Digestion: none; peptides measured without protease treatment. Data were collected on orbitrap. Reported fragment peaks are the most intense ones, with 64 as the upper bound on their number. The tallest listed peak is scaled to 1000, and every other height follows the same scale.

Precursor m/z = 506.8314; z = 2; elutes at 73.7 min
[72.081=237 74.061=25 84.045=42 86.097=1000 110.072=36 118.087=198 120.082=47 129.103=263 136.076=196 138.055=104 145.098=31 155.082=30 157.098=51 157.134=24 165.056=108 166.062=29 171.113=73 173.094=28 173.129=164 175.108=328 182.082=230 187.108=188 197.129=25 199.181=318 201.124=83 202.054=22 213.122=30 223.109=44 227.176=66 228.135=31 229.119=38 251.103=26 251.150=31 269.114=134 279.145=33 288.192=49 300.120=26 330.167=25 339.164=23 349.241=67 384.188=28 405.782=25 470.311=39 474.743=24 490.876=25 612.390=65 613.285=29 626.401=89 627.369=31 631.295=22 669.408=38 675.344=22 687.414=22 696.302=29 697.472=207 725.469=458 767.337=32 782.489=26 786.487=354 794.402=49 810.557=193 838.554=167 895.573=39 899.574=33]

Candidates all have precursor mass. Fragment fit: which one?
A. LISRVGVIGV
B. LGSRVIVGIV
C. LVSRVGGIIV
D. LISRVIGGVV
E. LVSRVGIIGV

A
b and y ions that find a matching peak: 11 for A, 8 for B, 6 for C, 6 for D and 8 for E.

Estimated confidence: 99%
Peak identities:
immonium V: 72.081
immonium L/I: 86.097
y1: 118.087
y2-18: 157.098
internal IG: 171.113
internal IS-28: 173.129
y2: 175.108
a2: 199.181
internal IS: 201.124
b2: 227.176
y3: 288.192
b4: 470.311
b6: 626.401
a7: 697.472
b7: 725.469
y8: 786.487
a8: 810.557
b8: 838.554
b9: 895.573
y9: 899.574